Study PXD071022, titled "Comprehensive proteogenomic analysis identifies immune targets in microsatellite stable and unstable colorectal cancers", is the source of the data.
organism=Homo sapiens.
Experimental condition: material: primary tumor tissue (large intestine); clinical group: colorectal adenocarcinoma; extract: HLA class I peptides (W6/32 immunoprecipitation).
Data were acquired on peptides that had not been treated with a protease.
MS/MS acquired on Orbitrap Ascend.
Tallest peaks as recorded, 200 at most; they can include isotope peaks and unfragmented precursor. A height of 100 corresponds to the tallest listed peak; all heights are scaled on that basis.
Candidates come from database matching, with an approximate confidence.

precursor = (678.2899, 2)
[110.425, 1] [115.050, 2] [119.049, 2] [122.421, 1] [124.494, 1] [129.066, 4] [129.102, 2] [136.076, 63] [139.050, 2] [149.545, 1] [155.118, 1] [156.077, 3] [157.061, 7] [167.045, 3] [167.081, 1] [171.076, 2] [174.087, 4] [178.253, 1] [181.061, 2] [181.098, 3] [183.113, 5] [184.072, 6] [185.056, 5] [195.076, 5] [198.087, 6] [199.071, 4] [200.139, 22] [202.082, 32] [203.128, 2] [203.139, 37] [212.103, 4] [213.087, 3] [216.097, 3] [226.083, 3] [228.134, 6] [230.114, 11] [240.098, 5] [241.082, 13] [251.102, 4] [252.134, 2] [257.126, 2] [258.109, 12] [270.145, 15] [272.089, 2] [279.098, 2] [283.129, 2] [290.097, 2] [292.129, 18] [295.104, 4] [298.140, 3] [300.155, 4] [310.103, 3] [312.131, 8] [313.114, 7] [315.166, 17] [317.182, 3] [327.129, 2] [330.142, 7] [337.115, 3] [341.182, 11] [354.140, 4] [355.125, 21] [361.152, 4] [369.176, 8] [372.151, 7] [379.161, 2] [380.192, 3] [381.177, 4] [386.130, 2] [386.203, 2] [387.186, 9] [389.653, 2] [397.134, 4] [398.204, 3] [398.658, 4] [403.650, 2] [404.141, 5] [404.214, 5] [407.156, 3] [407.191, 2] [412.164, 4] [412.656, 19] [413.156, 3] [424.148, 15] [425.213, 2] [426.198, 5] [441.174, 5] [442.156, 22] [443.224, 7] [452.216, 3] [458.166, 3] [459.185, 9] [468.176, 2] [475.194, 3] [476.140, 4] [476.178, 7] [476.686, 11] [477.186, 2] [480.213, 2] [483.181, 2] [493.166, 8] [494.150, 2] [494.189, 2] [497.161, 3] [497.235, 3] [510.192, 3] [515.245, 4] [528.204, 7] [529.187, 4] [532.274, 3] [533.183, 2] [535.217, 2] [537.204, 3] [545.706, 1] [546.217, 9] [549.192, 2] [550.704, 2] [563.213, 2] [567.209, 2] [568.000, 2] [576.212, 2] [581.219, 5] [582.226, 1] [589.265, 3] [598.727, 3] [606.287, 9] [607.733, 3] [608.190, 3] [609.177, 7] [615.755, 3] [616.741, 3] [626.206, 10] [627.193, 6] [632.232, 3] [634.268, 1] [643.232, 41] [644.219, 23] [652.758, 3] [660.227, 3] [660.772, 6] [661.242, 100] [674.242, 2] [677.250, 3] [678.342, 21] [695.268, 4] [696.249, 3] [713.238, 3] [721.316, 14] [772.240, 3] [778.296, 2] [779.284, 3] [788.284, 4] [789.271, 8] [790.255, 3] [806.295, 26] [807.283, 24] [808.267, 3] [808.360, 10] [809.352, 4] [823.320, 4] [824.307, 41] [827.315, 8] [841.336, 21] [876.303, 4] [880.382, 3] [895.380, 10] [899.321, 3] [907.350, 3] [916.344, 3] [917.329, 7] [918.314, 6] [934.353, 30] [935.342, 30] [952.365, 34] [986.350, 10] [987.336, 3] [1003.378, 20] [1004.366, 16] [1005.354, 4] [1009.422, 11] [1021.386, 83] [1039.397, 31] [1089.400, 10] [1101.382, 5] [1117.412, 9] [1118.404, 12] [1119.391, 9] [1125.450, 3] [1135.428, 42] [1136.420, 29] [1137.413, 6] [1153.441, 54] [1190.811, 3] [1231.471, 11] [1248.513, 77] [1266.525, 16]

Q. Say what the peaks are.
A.
- 203.14: y2
- 317.18: y3
- 404.21: y4
- 532.27: y5
- 258.11: b2
- 372.15: b3
- 459.19: b4
- 546.22: b5
- 661.24: b6
- 824.31: b7
- 952.37: b8
- 1039.40: b9
- 1153.44: b10
- 1266.53: b11
- 300.16: y3-NH3
- 386.20: y4-H2O
- 387.19: y4-NH3
- 515.25: y5-NH3
- 240.10: b2-H2O
- 241.08: b2-NH3
- 354.14: b3-H2O
- 355.13: b3-NH3
- 441.17: b4-H2O
- 442.16: b4-NH3
- 528.20: b5-H2O
- 529.19: b5-NH3
- 643.23: b6-H2O
- 644.22: b6-NH3
- 806.30: b7-H2O
- 807.28: b7-NH3
- 934.35: b8-H2O
- 935.34: b8-NH3
- 1021.39: b9-H2O
- 1135.43: b10-H2O
- 1248.51: b11-H2O
- 230.11: a2
- 1125.45: a10
- 174.09: internal NS-CO
- 184.07: internal NS-H2O
- 198.09: internal QS-H2O
- 200.14: internal NL-CO
- 202.08: internal NS
- 216.10: internal QS
- 228.13: internal NL
- 251.10: internal DY-CO
- 272.09: internal SSD-H2O
- 279.10: internal DY
- 290.10: internal SSD
- 292.13: internal YQ
- 312.13: internal QSN-H2O
- 315.17: internal SNL
- 330.14: internal QSN
- 361.15: internal YQS-H2O
- 379.16: internal YQS
- 404.14: internal NSSD
- 407.16: internal DYQ
- 443.22: internal QSNL
- 494.19: internal SDYQ
- 136.08: imm(Y)

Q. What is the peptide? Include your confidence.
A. QENSSDYQSNLA
Confidence in the match: 0.99

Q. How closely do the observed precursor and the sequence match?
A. Computed m/z 678.2891, giving +1.1 ppm error.

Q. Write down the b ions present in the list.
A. b2, b3, b4, b5, b6, b7, b8, b9, b10 and b11.

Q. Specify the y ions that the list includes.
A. y2, y3, y4 and y5.

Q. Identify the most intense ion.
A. The peak at m/z 661.242 is the ion b6, which here means the first 6 residues (QENSSD), charge 1+.